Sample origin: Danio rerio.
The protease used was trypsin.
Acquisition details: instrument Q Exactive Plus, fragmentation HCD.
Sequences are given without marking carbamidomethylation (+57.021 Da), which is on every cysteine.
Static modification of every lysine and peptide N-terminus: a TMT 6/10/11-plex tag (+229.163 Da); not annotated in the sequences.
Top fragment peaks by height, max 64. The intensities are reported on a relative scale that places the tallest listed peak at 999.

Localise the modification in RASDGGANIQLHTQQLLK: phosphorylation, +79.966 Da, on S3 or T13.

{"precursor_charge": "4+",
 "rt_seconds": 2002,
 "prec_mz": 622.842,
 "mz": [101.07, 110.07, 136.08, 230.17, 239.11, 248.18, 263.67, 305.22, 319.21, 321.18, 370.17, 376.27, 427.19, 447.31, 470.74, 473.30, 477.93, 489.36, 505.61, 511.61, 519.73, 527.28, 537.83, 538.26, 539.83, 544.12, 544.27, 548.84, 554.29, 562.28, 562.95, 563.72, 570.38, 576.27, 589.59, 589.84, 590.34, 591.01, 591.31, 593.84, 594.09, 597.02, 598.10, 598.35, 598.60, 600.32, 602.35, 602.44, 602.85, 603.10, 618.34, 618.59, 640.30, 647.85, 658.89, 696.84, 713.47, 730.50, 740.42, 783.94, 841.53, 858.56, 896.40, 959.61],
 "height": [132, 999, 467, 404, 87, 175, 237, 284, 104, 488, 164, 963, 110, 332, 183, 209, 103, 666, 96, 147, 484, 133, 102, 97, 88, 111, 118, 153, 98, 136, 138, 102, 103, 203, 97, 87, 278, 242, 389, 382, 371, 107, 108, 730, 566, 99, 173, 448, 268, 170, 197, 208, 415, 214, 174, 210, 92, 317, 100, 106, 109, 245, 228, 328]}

The site is S3, that is, RAS(ph)DGGANIQLHTQQLLK. The site that agrees with b8(2+) at 519.73, b10(2+) at 640.30 and y6 at 959.61 is S3 and not T13.

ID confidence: 0.99
Identified fragments: 110.07: immonium H, 376.27: y1, 598.35: precursor-H3PO4(4+), 489.36: y2, 598.60: precursor-H3PO4(4+) isotope, 321.18: b4-H3PO4(2+), 519.73: b8(2+), 602.44: y3, 640.30: b10(2+), 230.17: whole tag, 591.31: b10-H3PO4(2+), 959.61: y6, 730.50: y4, 858.56: y5, 263.67: b3-H3PO4(2+), 647.85: b11-H3PO4(2+), 696.84: b11(2+), 618.59: precursor-NH3(4+), 576.27: b9(2+), 618.34: precursor-H2O(4+), 470.74: b8-H3PO4(2+), 370.17: b4(2+), 548.84: y7(2+), 527.28: b9-H3PO4(2+), 101.07: immonium Q, 544.27: b13(3+), 427.19: b6(2+), 841.53: y5-NH3, 713.47: y4-NH3, 539.83: y7-H2O(2+), 239.11: HT internal